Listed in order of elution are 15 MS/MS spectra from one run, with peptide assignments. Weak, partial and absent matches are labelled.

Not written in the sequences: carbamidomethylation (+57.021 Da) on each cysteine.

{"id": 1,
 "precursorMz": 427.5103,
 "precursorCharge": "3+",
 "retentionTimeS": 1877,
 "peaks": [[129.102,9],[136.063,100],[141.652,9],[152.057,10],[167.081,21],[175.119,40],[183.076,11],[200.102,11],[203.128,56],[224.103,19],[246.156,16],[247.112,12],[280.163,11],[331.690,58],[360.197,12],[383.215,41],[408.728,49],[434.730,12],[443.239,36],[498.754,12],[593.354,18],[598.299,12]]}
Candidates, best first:
1. AQS[Phospho]PGS[Phospho]PLHAR | very high
Bonds covered: 5 of 10 | Protein's organism: Homo sapiens | Precursor neutral mass: 1279.509 Da | Order not fixed by the main ion series: A1-Q2, S3-S6, P7-L8
Assignments:
175.119: y1
183.076: b2-NH3
200.102: b2
246.156: y2
331.690: y6-H3PO4^2
360.197: y7-H3PO4^2
383.215: y3
408.728: y8-H3PO4^2
593.354: y5

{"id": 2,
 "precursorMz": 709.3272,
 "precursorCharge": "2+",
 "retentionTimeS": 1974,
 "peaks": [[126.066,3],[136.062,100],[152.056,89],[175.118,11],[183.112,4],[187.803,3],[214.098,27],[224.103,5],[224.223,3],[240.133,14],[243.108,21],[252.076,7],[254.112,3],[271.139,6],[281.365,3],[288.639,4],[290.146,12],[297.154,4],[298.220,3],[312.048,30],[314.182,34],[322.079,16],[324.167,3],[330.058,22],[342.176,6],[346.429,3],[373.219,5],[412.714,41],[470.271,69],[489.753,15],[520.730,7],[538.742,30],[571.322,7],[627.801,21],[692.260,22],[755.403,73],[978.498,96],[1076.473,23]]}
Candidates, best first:
1. GGVGAPGS[Phospho]PSTPPTR | very high
Bonds covered: 7 of 14 | Protein's organism: Homo sapiens | Precursor neutral mass: 1416.640 Da | Order not fixed by the main ion series: G1-G4, P6-S8, P9-S10, P13-T14
Assignments:
175.118: y1
271.139: b4
314.182: a5
322.079: int(PGS[Phospho])
324.167: b5-H2O
342.176: b5
373.219: y3
412.714: y8-H3PO4^2
470.271: y4
489.753: y10-H3PO4^2
538.742: y10^2
571.322: y5
755.403: y7
978.498: y10-H3PO4
1076.473: y10

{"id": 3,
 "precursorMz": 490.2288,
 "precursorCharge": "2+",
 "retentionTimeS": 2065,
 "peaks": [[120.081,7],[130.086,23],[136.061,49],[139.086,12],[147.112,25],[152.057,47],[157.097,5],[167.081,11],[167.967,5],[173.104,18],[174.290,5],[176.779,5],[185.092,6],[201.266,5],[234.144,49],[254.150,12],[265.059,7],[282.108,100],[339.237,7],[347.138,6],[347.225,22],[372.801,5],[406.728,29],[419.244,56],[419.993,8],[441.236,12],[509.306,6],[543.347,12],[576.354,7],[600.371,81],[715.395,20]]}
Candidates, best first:
1. S[Phospho]PDGPVLSK | very high
Bonds covered: 7 of 8 | Protein's organism: Homo sapiens | Precursor neutral mass: 978.443 Da | Order not fixed by the main ion series: P5-V6
Assignments:
130.086: y1-NH3
147.112: y1
167.081: b2-H3PO4
234.144: y2
254.150: int(GPV)
265.059: b2
282.108: b3-H3PO4
347.225: y3
406.728: y8^2
441.236: p-H3PO4^2
543.347: y5
600.371: y6
715.395: y7

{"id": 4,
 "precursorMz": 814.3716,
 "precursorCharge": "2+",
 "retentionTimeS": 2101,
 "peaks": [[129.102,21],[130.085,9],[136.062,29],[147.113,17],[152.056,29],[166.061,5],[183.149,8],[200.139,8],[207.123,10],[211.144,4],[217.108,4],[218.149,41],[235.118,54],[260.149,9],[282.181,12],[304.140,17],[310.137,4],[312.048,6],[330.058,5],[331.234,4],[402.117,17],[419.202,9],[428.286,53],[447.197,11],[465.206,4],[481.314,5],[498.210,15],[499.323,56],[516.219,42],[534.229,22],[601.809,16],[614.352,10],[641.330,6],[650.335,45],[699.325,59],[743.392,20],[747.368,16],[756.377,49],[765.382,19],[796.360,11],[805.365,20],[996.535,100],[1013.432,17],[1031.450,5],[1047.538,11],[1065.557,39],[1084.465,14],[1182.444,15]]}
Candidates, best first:
1. ETPHS[Phospho]PGVEDAPIAK | very high
Bonds covered: 10 of 14 | Protein's organism: Homo sapiens | Precursor neutral mass: 1626.729 Da | Order not fixed by the main ion series: E1-T2, P3-H4, P6-V8
Assignments:
129.102: y1-H2O
130.085: y1-NH3
147.113: y1
183.149: int(PI-CO)
200.139: y2-H2O
207.123: int(PH-CO)
211.144: int(PI)
218.149: y2
235.118: int(PH)
282.181: int(API)
310.137: b3-H2O
331.234: y3
402.117: int(PHS[Phospho])
428.286: y4
447.197: b4-H2O
465.206: b4
499.323: y5
516.219: b10-H3PO4^2
534.229: b5-H3PO4
601.809: y12-H3PO4^2
614.352: y6
650.335: y13-H3PO4^2
699.325: y13^2
743.392: y7
765.382: p-H3PO4^2
805.365: p-H2O^2
996.535: y10
1031.450: b10-H3PO4
1065.557: y11-H3PO4
1182.444: b11-H2O

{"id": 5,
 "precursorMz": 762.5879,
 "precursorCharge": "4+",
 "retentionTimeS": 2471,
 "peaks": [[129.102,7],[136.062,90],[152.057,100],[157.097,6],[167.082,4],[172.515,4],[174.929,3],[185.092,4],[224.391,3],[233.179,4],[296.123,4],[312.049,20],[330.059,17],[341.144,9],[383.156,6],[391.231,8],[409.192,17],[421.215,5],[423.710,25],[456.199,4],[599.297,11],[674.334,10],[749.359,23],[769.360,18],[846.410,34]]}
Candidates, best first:
1. DRHPPAPSPQNPQDPS[Phospho]PDTSPPTCPFK | low
2. DRHPPAPSPQNPQDPSPDTS[Phospho]PPTCPFK | low
3. DRHPPAPSPQNPQDPSPDT[Phospho]SPPTCPFK | very low
Positional isomers that this scan does not fully resolve.
Protein's organism: Homo sapiens | Precursor neutral mass: 3046.322 Da
Assignments (top candidate):
129.102: y1-H2O
341.144: int(PQD)
391.231: y3
409.192: b3
423.710: y7^2
599.297: b11^2
674.334: b6
749.359: y6
769.360: b14^2
846.410: y7

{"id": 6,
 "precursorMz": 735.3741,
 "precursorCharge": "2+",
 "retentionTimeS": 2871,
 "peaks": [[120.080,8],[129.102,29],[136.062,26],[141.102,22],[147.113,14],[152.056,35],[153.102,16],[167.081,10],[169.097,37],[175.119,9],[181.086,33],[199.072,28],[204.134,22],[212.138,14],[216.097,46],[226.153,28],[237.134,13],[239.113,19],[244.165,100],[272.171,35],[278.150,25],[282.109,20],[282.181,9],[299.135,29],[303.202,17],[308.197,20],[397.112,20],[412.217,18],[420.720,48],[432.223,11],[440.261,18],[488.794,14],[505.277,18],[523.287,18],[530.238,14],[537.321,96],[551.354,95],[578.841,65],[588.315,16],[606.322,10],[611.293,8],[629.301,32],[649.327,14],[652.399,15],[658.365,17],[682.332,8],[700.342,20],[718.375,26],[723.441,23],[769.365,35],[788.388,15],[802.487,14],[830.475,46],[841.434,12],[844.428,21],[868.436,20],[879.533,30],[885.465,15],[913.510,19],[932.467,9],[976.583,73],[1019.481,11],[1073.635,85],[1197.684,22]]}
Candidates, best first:
1. SQT[Phospho]PPGVATPPIPK | very high
Bonds covered: 9 of 13 | Protein's organism: Homo sapiens | Precursor neutral mass: 1468.734 Da | Order not fixed by the main ion series: S1-Q2, G6-V7, P10-I12
Assignments:
129.102: y1-H2O
147.113: y1
199.072: b2-NH3
216.097: b2
226.153: y2-H2O
244.165: y2
299.135: b3-H3PO4
308.197: int(PPI)
397.112: b3
488.794: y10^2
523.287: int(PPGVAT)
537.321: y11^2
551.354: y5
578.841: y12-H3PO4^2
649.327: b7-H3PO4
652.399: y6
723.441: y7
879.533: y9
976.583: y10
1073.635: y11

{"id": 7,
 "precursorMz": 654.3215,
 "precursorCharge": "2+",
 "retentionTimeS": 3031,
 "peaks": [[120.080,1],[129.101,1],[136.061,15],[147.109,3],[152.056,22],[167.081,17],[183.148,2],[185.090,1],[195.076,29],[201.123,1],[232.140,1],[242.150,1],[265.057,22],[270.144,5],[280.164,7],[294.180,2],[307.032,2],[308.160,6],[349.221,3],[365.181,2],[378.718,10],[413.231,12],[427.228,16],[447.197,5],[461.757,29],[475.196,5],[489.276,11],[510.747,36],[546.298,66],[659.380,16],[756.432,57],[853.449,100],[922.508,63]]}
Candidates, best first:
1. SSIPS[Phospho]PIGGSLGR | very high
Bonds covered: 6 of 12 | Protein's organism: Homo sapiens | Precursor neutral mass: 1306.628 Da | Order not fixed by the main ion series: S1-I3, P4-S5, G9-L11, G12-R13
Assignments:
201.123: int(SI)
232.140: y2
265.057: int(PS[Phospho])
270.144: b3-H2O
378.718: y8^2
413.231: y9-H3PO4^2
461.757: y10-H3PO4^2
475.196: int(IPS[Phospho]P)
489.276: y5
510.747: y10^2
546.298: y6
659.380: y7
756.432: y8
922.508: y10-H3PO4

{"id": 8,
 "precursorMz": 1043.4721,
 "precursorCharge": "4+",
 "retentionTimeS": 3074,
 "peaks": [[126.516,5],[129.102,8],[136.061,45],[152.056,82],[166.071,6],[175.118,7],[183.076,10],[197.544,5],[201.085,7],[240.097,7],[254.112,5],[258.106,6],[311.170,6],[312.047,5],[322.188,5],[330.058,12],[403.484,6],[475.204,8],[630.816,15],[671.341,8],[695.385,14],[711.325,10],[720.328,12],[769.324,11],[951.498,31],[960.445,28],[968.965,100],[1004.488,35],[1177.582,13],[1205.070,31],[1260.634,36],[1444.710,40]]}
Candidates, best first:
1. AQPSS[Phospho]PLEGQAEGVETTGSQEAPGGGHSPSPPDQQPIYFR | low
2. AQPS[Phospho]SPLEGQAEGVETTGSQEAPGGGHSPSPPDQQPIYFR | very low
Positional isomers that this scan does not fully resolve.
Precursor neutral mass: 4169.859 Da
Assignments (top candidate):
175.118: y1
183.076: b2-NH3
201.085: int(AE)
240.097: int(QE-H2O)
258.106: int(QE)
322.188: y2
630.816: y10^2
695.385: y5
951.498: y7
960.445: y18-NH3^2
968.965: y18^2
1004.488: y19^2
1205.070: y23^2
1260.634: y10
1444.710: y12

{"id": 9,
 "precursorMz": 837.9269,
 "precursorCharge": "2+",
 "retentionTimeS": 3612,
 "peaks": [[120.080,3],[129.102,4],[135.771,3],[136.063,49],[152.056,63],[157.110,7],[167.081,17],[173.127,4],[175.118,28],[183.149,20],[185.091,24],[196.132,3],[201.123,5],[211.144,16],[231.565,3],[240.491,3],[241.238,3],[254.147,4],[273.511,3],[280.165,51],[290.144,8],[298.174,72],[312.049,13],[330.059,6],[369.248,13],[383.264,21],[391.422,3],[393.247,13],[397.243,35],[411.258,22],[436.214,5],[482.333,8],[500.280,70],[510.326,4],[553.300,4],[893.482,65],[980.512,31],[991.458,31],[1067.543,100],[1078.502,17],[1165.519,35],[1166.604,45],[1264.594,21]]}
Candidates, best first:
1. IPSIVSSPLNS[Phospho]PLDR | very high
Bonds covered: 8 of 14 | Protein's organism: Homo sapiens | Precursor neutral mass: 1673.839 Da | Order not fixed by the main ion series: I1-P2, P8-S11, P12-L13
Assignments:
167.081: int(PS-H2O)
173.127: int(SI-CO)
175.118: y1
183.149: a2
185.091: int(PS)
201.123: int(SI)
211.144: b2
280.165: b3-H2O
290.144: y2
298.174: b3
383.264: a4
393.247: b4-H2O
397.243: int(PSIV)
411.258: b4
482.333: a5
500.280: y4
510.326: b5
893.482: y8-H3PO4
980.512: y9-H3PO4
991.458: y8
1067.543: y10-H3PO4
1165.519: y10
1166.604: y11-H3PO4
1264.594: y11

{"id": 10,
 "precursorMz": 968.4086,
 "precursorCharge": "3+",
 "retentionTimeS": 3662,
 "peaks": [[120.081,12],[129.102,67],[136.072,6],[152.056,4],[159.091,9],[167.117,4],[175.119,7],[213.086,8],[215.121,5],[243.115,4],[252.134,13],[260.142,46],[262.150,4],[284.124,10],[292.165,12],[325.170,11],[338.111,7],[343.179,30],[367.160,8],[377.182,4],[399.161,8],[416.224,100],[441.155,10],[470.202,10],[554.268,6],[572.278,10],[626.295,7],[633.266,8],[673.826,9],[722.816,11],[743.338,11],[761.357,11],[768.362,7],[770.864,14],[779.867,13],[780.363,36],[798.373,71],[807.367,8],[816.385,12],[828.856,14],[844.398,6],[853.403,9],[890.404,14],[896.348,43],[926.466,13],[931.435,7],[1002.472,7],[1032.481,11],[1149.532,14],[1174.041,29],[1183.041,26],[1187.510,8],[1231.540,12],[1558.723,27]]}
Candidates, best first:
1. MKT[Phospho]PADTGFAFPDWAYKPESS[Phospho]PGSR | high
2. MKT[Phospho]PADTGFAFPDWAYKPES[Phospho]SPGSR | very low
Positional isomers that this scan does not fully resolve.
Bonds covered: 9 of 24 | Protein's organism: Homo sapiens | Precursor neutral mass: 2902.204 Da | Order not fixed by the main ion series: M1-K2, P4-F11, P12-D13, W14-A15, Y16-K17, P18-S21, P22-G23
Assignments (top candidate):
120.081: immonium F
159.091: immonium W
175.119: y1
213.086: int(PD)
243.115: b2-NH3
260.142: b2
262.150: y2
284.124: int(PAD)
292.165: int(YK)
343.179: b3-H3PO4
377.182: int(TGFA)
416.224: y4
441.155: b3
470.202: int(PDWA)
572.278: y6-H3PO4
626.295: b6-H3PO4
633.266: int(PDWAY)
673.826: y12-H3PO4^2
722.816: y12^2
761.357: int(PDWAYK)
779.867: y14-H3PO4^2
798.373: y8-H3PO4
828.856: y14^2
853.403: y15-H3PO4^2
896.348: y8
926.466: y9-H3PO4
931.435: b9-H3PO4
1002.472: b10-H3PO4
1149.532: b11-H3PO4
1183.041: y22-H3PO4^2
1187.510: y10
1558.723: y14-H3PO4

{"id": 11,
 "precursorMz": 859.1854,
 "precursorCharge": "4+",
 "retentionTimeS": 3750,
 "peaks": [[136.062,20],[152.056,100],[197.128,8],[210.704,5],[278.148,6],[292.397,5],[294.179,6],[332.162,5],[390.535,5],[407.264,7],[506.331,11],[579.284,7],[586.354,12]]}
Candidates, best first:
1. VPPVLPAPLTPHGTS[Phospho]PVGPPTPPPAPT[Phospho]DPQLTK | very low
2. VPPVLPAPLTPHGTS[Phospho]PVGPPT[Phospho]PPPAPTDPQLTK | very low
3. VPPVLPAPLTPHGTSPVGPPT[Phospho]PPPAPT[Phospho]DPQLTK | very low
4. VPPVLPAPLT[Phospho]PHGTSPVGPPTPPPAPT[Phospho]DPQLTK | very low
Positional isomers that this scan does not fully resolve.
Precursor neutral mass: 3432.712 Da
Assignments (top candidate):
197.128: b2
294.179: b3
506.331: b5
586.354: y5

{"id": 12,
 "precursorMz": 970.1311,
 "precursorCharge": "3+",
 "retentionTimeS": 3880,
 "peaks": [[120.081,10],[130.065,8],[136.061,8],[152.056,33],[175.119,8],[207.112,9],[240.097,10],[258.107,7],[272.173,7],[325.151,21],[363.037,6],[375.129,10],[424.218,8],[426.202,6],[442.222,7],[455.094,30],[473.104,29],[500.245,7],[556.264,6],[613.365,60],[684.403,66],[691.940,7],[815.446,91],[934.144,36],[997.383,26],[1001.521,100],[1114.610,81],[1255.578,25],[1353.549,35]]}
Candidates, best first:
1. SRWS[Phospho]GSQQVEQPTGSVLWMAPEVIR | low
2. S[Phospho]RWSGSQQVEQPTGSVLWMAPEVIR | very low
3. SRWSGS[Phospho]QQVEQPTGSVLWMAPEVIR | very low
Positional isomers that this scan does not fully resolve.
Protein's organism: Homo sapiens | Precursor neutral mass: 2907.371 Da
Assignments (top candidate):
175.119: y1
240.097: int(EQ-H2O)
258.107: int(EQ)
556.264: b5-H3PO4
613.365: y5
684.403: y6
815.446: y7
997.383: b8
1001.521: y8
1114.610: y9
1255.578: b11-H3PO4
1353.549: b11

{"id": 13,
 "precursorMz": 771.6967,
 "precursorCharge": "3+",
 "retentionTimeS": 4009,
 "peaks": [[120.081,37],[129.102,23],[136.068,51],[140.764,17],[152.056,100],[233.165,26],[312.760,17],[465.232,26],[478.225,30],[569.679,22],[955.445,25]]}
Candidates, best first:
1. LSQLEEHLS[Phospho]QLQDNPPQEK | very low
2. LS[Phospho]QLEEHLSQLQDNPPQEK | very low
Positional isomers that this scan does not fully resolve.
Precursor neutral mass: 2312.068 Da
Assignments (top candidate):
129.102: y1-H2O
478.225: y8^2
955.445: y8

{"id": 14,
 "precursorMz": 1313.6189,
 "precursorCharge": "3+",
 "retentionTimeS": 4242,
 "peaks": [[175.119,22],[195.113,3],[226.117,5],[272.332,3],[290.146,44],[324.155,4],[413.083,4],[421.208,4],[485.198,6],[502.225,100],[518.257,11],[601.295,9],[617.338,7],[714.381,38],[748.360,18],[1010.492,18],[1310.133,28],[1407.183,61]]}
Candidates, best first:
1. LFGTS[Phospho]PATEAAPPPPEPVPAAEGPATVQSVEDFVPDDR | low
2. LFGT[Phospho]SPATEAAPPPPEPVPAAEGPATVQSVEDFVPDDR | very low
3. LFGTSPAT[Phospho]EAAPPPPEPVPAAEGPATVQSVEDFVPDDR | very low
Positional isomers that this scan does not fully resolve.
Precursor neutral mass: 3937.835 Da
Assignments (top candidate):
175.119: y1
195.113: int(PP)
226.117: int(GPA)
290.146: y2
324.155: int(PPE)
421.208: int(PPPE)
485.198: y4-NH3
502.225: y4
518.257: int(PPPPE)
601.295: y5
748.360: y6
1310.133: y25^2
1407.183: y27^2

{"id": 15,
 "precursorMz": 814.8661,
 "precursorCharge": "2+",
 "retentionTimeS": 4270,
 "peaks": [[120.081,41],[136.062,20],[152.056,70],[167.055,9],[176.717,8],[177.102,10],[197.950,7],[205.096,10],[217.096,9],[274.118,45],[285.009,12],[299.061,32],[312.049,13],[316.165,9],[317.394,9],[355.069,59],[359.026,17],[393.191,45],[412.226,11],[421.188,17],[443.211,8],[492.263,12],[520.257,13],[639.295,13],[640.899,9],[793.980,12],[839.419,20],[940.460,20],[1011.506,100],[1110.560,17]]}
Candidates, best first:
1. GFS[Phospho]FVATSIAEEYK | very high
Bonds covered: 6 of 13 | Protein's organism: Homo sapiens | Precursor neutral mass: 1627.718 Da | Order not fixed by the main ion series: G1-F2, S3-F4, S8-I9, A10-K14
Assignments:
120.081: immonium F
177.102: a2
205.096: b2
274.118: b3-H3PO4
421.188: b4-H3PO4
443.211: int(IAEE)
520.257: b5-H3PO4
639.295: y5
839.419: y7
940.460: y8
1011.506: y9
1110.560: y10

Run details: The sample comes from Homo sapiens. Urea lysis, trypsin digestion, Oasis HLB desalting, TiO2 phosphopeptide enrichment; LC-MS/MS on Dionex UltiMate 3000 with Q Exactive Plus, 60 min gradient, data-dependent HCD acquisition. Conditions of this sample: material: cancer cell line. Proteolytic enzyme: trypsin. The peptides were measured on Q Exactive Plus.